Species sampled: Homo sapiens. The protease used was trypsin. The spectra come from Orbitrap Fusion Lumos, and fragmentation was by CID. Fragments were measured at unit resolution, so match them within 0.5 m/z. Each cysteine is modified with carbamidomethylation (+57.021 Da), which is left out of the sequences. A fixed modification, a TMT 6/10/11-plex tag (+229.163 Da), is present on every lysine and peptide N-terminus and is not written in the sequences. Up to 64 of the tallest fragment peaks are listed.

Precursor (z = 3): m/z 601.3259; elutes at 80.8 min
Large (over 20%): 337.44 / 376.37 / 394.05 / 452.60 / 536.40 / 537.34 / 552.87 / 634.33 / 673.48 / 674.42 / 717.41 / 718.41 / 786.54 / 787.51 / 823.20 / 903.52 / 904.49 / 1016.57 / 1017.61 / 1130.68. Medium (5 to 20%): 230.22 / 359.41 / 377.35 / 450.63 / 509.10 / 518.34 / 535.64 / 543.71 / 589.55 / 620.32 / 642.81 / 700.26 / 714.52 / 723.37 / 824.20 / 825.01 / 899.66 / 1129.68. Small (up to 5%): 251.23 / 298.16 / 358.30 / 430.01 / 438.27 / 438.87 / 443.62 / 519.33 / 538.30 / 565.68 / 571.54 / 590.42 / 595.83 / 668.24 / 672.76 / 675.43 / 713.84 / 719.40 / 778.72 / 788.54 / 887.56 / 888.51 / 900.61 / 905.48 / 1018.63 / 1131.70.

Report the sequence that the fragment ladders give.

The precursor's neutral mass is 1800.956 Da, given m/z 601.3259 and charge 3+.

y fragments, read from the C-terminus, starting with one water and one proton (19.018):
y1 376.37: +357.35 = K(+229.16)
y2 536.40: +160.03 = C(+57.02)
y3 673.48: +137.08 = H
y4 786.54: +113.06 = L/I
y5 899.66: +113.12 = L/I
How far from the last y ion to MH+? 902.30 = a gap (residues unknown)

b fragments, read from the N-terminus, starting with one proton (1.007):
b(n) 589.55: +588.54 = a gap (residues unknown)
b(n) 717.41: +127.86 = Q
b(n) 903.52: +186.11 = W
b(n) 1016.57: +113.05 = L/I
b(n) 1129.68: +113.11 = L/I
Delta mass, final b ion to full peptide (MH+ minus water): 654.27 = a gap (residues unknown)

Partial sequence: <588.54>QWLLHCK. Any L could be I.

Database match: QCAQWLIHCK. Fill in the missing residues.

The gap of 588.54 is [+229.1629]-QC[+57.0215]A, calculated 588.289.
The whole peptide comes to 1800.953 Da, against 1800.956 measured.

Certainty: 99%
Fragment assignments: y(3)^2+ (337.44) | y(1) (376.37) | y(1) M+1 (377.35) | y(4)^2+ (394.05) | y(5)^2+ (450.63) | b(5)^2+ (452.60) | b(6)^2+ (509.10) | y(2) (536.40) | y(2) M+1 (537.34) | b(3) (589.55) | b(3) M+1 (590.42) | b(8)^2+ (634.33) | y(3) (673.48) | y(3) M+1 (674.42) | b(4) (717.41) | y(9)^2+ (723.37) | y(4) (786.54) | y(5) (899.66) | b(5) (903.52) | b(6) (1016.57) | b(7) (1129.68)